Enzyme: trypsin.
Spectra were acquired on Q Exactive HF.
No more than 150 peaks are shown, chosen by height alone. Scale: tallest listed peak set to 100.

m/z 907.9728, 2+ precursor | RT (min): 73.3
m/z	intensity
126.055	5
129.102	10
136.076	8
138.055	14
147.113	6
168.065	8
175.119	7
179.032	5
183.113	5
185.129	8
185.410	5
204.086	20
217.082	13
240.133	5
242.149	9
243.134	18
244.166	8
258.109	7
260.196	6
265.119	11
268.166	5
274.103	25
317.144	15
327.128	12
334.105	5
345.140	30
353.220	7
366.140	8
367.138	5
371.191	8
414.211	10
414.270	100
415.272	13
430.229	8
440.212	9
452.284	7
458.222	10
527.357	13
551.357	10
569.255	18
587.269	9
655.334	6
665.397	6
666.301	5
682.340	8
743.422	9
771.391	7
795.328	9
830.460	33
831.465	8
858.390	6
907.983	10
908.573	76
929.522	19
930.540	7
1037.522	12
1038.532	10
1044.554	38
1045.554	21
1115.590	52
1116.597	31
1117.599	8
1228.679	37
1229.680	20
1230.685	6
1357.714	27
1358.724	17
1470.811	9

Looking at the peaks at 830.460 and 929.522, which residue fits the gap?
Measured gap 99.062 versus residue mass 99.068: a match to valine (V).

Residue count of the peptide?
18 residues.

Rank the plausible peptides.
SEGALELADVSSELPGLK
Estimated probability: 99%

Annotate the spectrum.
129.102	y1-H2O+
147.113	y1+
185.129	internal AL
217.082	b2+
242.149	internal GAL
243.134	internal LE
258.109	internal EGA
260.196	y2+
268.166	internal LPG
274.103	b3+
317.144	a4+
327.128	b4-H2O+
345.140	b4+
371.191	internal EGAL
414.270	y4+
415.272	y4+ 13C
430.229	a5+
440.212	b5-H2O+
458.222	b5+
527.357	y5+
569.255	b6-H2O+
587.269	b6+
682.340	b7-H2O+
743.422	y7+
771.391	b8+
830.460	y8+
831.465	y8+ 13C
929.522	y9+
1044.554	y10+
1045.554	y10+ 13C
1115.590	y11+
1116.597	y11+ 13C
1117.599	y11+ 13C2
1228.679	y12+
1229.680	y12+ 13C
1230.685	y12+ 13C2
1357.714	y13+
1358.724	y13+ 13C
1470.811	y14+

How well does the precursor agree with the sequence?
The error is +0.1 ppm, given a calculated m/z of 907.9727.